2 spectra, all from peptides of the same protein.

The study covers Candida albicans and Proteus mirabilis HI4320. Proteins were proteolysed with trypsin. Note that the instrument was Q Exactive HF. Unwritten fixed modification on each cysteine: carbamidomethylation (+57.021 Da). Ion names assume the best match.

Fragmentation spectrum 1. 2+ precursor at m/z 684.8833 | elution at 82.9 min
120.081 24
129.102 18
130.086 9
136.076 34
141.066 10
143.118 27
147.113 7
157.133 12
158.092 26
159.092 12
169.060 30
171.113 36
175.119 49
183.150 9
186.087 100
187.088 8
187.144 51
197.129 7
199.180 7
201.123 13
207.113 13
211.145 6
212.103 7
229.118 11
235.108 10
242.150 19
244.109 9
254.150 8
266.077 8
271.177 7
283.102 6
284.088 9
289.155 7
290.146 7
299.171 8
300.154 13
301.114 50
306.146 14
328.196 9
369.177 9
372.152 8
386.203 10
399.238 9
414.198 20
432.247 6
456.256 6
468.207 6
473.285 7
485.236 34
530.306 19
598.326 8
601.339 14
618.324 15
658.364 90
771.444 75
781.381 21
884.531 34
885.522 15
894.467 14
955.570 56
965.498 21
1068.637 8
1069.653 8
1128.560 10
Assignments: internal IG-28 at 143.118, a(2) at 158.092, b(2)-17 at 169.060, internal IG at 171.113, y(1) at 175.119, b(2) at 186.087, b(2) isotope at 187.088, internal DI-28 at 201.123, internal DI at 229.118, internal IGA at 242.150, y(2)-17 at 271.177, b(3)-18 at 283.102, b(3)-17 at 284.088, internal IGAG at 299.171, internal ADI at 300.154, b(3) at 301.114, y(3)-17 at 328.196, a(4) at 386.203, y(4)-17 at 399.238, b(4) at 414.198, y(5)-17 at 456.256, b(5)-17 at 468.207, y(5) at 473.285, b(5) at 485.236, y(6) at 530.306, b(6) at 598.326, y(7) at 601.339, y(8) at 658.364, y(9) at 771.444, y(10) at 884.531, y(11) at 955.570
Assignment: NADIAIIGAGGAGLR (confidence 99%)

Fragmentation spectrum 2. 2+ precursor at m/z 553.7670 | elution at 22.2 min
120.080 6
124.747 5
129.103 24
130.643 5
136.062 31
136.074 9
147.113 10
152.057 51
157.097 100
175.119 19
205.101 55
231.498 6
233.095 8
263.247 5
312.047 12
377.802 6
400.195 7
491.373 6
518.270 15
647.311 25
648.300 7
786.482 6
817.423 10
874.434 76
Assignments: y(1) at 175.119, a(2) at 205.101, b(2) at 233.095, y(3)-17 at 400.195, y(4) at 518.270, y(5) at 647.311, y(7) at 817.423, y(8) at 874.434
Assignment: TMGGIETNQR (confidence 99%)

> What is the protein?
Fumarate reductase flavoprotein subunit (frdA, B4EWY7, Proteus mirabilis).

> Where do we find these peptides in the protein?
NADIAIIGAGGAGLR (5-19), TMGGIETNQR (358-367).

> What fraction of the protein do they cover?
covered=25; length=598 residues; coverage=4%